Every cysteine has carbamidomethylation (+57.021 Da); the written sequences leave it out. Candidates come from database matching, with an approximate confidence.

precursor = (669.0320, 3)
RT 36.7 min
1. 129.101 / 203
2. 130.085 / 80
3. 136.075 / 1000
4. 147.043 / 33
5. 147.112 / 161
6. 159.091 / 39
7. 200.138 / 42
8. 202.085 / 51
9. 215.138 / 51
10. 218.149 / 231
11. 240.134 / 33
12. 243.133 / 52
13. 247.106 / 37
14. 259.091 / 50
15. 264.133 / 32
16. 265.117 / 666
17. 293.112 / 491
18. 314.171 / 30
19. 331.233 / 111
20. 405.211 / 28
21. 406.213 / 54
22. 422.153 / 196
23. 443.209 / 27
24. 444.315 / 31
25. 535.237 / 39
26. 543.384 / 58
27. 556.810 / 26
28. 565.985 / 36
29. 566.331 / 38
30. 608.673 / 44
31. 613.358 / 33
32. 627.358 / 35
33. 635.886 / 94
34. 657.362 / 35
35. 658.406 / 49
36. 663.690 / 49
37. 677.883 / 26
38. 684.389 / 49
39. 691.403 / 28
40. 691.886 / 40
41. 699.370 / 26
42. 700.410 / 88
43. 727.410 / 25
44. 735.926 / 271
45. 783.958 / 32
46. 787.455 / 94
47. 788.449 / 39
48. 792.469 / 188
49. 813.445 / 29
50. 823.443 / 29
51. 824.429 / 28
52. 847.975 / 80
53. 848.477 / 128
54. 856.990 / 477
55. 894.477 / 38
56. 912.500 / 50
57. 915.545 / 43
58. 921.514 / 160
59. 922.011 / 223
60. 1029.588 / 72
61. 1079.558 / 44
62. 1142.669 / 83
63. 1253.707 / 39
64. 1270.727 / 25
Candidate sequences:
  YEELAEKLNKEDVIIAK (high, 99%)
Chemical formula: C90H149N21O30 | Precursor mass error: -1.9 ppm | Matched intensity: 85% | Cleavages seen: 16 of 16 | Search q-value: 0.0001 | Protein: Protein disulfide-isomerase (pdi-3, G5ED07) | Protein positions: 402-418 | Precursor neutral mass: 2004.074 Da
Peak identities:
y_1	147.112
y_2	218.149
y_3	331.233
y_4	444.315
y_5	543.384
y_6	658.406
y_7	787.455
y_8	915.545
y_9	1029.588
y_10	1142.669
y_11^2	635.886
y_12^2	700.410
y_13^2	735.926
y_14^2	792.469
y_15^2	856.990
y_16^2	921.514
b_2	293.112
b_3	422.153
b_4	535.237
b_15^2	894.477
y_1-H2O	129.101
y_1-NH3	130.085
y_2-H2O	200.138
y_12-H2O^2	691.403
y_13-NH3^2	727.410
y_14-NH3^2	783.958
y_15-H2O^2	847.975
y_15-NH3^2	848.477
y_16-H2O^2	912.500
a_2	265.117
EL-CO internal	215.138
EL internal	243.133
EE internal	259.091
ELA internal	314.171
EELA internal	443.209
immonium Y	136.075
y_16^2 iso1	922.011

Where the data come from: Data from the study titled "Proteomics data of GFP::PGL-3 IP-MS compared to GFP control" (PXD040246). organism=Caenorhabditis elegans. Sample conditions: material: embryos; treatment: heat stress (26 °C); extract: GFP-Trap immunoprecipitation. The peptides result from digestion with trypsin. Mass spectrometer Orbitrap Exploris 480, fragmentation HCD.